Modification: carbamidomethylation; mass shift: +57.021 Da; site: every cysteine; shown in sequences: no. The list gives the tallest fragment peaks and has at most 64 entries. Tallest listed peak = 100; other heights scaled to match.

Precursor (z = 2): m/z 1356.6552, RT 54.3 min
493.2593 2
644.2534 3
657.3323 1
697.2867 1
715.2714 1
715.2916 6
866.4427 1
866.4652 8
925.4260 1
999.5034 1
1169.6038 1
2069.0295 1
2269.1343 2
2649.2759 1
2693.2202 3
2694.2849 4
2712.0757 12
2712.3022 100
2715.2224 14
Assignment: DGDGVAQ[+0.9840]APINELDFTTTPIYSTGTK (85%)
Formula: C118H182N28O45; Explained intensity: 77%; Bond coverage: 7 of 25; Organism: Chryseobacterium nematophagum; Observed mass: 2711.296 Da; Order not fixed by the main ion series: D1-V5, A6-Q7, P9-I10, N11-F15, P19-Y21, S22-K26
Peak assignments: 493.2593 [y5+], 644.2534 [b7+], 697.2867 [b8-H2O+], 715.2916 [b8+], 866.4652 [y8+], 925.4260 [b10+], 999.5034 [y18++], 1169.6038 [y11+], 2069.0295 [y19+], 2269.1343 [y21+], 2712.3022 [p+]

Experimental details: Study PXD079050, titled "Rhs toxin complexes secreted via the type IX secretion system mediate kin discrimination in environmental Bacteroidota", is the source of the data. Species of origin: Chryseobacterium nematophagum. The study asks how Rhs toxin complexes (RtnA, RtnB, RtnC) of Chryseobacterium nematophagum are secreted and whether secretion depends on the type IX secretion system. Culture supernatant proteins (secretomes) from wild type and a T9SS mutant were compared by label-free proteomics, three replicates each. Enzyme: trypsin. Which instrument? timsTOF HT.